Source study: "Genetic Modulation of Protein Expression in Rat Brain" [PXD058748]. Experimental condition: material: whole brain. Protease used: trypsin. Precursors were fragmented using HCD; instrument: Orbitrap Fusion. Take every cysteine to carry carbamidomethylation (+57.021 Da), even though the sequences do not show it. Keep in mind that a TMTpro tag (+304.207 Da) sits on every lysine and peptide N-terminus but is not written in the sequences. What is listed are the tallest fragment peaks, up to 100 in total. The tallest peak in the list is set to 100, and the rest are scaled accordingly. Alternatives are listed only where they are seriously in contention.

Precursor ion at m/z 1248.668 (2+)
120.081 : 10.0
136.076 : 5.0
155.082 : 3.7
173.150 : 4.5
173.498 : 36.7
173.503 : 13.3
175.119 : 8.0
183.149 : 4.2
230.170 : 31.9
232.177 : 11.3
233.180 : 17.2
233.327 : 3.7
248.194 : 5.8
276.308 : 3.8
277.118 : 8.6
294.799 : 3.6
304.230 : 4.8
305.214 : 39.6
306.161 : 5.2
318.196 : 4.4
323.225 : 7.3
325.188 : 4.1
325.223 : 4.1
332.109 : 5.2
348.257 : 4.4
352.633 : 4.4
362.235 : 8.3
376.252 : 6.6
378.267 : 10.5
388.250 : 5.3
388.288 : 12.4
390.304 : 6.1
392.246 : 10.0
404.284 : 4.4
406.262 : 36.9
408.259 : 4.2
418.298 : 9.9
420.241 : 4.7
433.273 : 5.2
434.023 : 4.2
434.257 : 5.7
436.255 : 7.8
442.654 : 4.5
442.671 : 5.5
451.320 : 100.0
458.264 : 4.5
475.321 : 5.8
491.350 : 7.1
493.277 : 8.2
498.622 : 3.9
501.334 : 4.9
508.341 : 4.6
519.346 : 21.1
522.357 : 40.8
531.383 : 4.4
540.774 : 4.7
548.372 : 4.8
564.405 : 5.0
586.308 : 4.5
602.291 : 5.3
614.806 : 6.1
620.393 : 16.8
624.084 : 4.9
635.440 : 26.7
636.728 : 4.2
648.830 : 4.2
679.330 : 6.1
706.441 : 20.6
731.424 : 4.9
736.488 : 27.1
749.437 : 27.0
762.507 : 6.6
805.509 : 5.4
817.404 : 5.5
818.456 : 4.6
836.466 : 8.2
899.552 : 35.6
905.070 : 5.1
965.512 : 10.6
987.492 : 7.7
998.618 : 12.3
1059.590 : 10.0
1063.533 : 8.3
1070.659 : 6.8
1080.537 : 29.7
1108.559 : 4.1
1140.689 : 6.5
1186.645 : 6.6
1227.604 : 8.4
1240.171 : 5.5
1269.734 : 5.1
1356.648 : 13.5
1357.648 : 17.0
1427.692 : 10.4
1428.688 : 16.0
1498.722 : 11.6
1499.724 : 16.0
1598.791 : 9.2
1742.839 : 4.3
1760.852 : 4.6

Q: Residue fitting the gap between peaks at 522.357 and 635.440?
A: Gap of 113.083 observed, consistent with residue mass 113.084 for leucine or isoleucine (L/I).

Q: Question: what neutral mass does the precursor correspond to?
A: Applying (m/z − 1.00728) × 2 yields 2495.321 Da.

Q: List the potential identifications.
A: TLTESEDFEAAVYTLAK [0.99]

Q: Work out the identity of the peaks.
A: imm(F) 120.08, imm(Y) 136.08, internal FE 277.12, intact tag 305.21, internal SED 332.11, a1 378.27, b1 406.26, y1 451.32, a2 491.35, b2-H2O 501.33, b2 519.35, y2 522.36, b3 620.39, y3 635.44, b4-H2O 731.42, y4 736.49, b4 749.44, b5-H2O 818.46, b5 836.47, y5 899.55, b6 965.51, y6 998.62, b7 1080.54, y8 1140.69, b8 1227.60, y9 1269.73, b9 1356.65, b9 iso1 1357.65, b10 1427.69, b10 iso1 1428.69, b11 1498.72, b11 iso1 1499.72, b13-H2O 1742.84, b13 1760.85

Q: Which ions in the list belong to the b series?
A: b1, b2, b3, b4, b5, b6, b7, b8, b9, b10, b11 and b13.

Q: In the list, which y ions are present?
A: y1, y2, y3, y4, y5, y6, y8 and y9.

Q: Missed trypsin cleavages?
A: Zero.